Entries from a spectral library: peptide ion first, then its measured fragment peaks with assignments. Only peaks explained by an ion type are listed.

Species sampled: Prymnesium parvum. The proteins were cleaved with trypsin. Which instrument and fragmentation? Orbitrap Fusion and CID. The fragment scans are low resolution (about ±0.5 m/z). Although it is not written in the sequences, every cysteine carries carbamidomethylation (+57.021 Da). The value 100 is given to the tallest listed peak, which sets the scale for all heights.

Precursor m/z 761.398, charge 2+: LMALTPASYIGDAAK
-----
(992.53 100) y10
(1093.61 38) y11
(752.38 29) precursor-H2O 2+
(530.28 25) b5
(512.32 17) b5-H2O
(316.20 10) b3
(401.31 8) a4
(1277.60 8) y13
(502.29 5) a5
(639.36 4) y13 2+
(443.32 3) y5-H2O
(496.79 3) y10 2+
(245.11 3) b2
(429.22 3) b4
(574.29 3) y6
(993.33 3) y10 isotope
-----
Probability: 99%